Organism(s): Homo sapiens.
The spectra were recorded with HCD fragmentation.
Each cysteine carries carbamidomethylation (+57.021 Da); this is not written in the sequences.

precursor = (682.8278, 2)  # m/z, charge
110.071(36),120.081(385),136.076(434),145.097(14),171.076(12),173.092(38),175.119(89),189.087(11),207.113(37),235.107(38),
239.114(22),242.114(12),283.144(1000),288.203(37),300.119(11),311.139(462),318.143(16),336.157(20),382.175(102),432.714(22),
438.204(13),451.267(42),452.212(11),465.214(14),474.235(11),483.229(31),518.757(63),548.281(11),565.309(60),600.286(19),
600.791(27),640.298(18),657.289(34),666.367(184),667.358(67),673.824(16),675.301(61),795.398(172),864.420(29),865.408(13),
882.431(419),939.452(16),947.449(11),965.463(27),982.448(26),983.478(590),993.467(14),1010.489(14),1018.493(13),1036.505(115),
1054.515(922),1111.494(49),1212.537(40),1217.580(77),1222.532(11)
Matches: {"FYATSETNYIR": "confident"}
Molecular formula: C62H89N15O20 | Precursor mass error: +0.2 ppm | Intensity explained: 89% | Cleavages seen: 9 of 10 | Precursor neutral mass: 1363.641 Da | Stretches of unproven order: E6-T7
Peak assignments: 120.081 immonium F, 136.076 immonium Y, 145.097 AT-CO internal, 171.076 TS-H2O internal, 173.092 AT internal, 175.119 y1, 189.087 TS internal, 207.113 YA-CO internal, 235.107 YA internal, 283.144 a2, 288.203 y2, 311.139 b2, 318.143 YAT-H2O internal, 336.157 YAT internal, 382.175 b3, 432.714 y7-H2O(2+), 451.267 y3, 465.214 b4-H2O, 483.229 b4, 518.757 y9-H2O(2+), 548.281 y4-NH3, 565.309 y4, 600.286 y10-H2O(2+), 600.791 y10-H2O(2+) iso1, 673.824 prec-H2O(2+), 795.398 y6, 864.420 y7-H2O, 865.408 y7-NH3, 882.431 y7, 965.463 y8-H2O, 983.478 y8, 1036.505 y9-H2O, 1054.515 y9, 1217.580 y10